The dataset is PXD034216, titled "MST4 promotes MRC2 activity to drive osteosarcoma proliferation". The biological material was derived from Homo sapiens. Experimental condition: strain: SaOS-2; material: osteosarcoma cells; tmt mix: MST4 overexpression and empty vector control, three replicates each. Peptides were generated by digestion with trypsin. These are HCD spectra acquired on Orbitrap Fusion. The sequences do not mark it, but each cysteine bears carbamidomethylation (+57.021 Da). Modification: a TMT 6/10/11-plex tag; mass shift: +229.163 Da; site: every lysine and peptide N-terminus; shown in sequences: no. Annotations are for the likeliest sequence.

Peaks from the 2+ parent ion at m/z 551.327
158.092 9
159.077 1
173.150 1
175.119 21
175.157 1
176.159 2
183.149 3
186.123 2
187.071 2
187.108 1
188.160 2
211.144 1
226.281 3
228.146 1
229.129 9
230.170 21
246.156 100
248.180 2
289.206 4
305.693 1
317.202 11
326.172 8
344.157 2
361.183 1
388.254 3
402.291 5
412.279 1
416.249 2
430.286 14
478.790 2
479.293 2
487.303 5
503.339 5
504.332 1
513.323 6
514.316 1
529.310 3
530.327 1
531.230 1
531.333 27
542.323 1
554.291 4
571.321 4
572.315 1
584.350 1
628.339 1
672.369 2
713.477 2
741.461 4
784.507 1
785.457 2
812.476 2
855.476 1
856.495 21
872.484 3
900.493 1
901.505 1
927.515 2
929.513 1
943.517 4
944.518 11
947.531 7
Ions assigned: y2+ at 246.156 | b3+ at 531.333 | y1+ at 175.119 | b6+ at 856.495 | intact tag at 230.170 | b2+ at 430.286 | b1+ at 317.202 | y2-NH3+ at 229.129 | y1-NH3+ at 158.092 | int. PLD at 326.172 | b3-H2O+ at 513.323 | a2+ at 402.291 | a3+ at 503.339 | b5+ at 741.461 | y5+ at 571.321 | a1+ at 289.206 | y5-NH3+ at 554.291 | int. PL-CO at 183.149 | a5+ at 713.477 | y6+ at 672.369 | y7+ at 785.457 | y3-NH3+ at 344.157 | int. DA at 187.071 | precursor-H2O++ at 542.323 | int. PL at 211.144 | int. DA-CO at 159.077 | y3+ at 361.183 | b2-H2O+ at 412.279 | y2-H2O+ at 228.146
Call: SLTPLDAR - 99%
PTMs: only the fixed ones
Molecular formula: C45[13C]4H85N12[15N]O15
Calculated monoisotopic mass: 1100.6393 Da
Intensity explained: 79%
Backbone bonds with an ion: 6 of 7
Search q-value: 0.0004
Protein match: Dimethyladenosine transferase 2, mitochondrial (TFB2M, Q9H5Q4)
Residues whose order the peaks leave open: P4-L5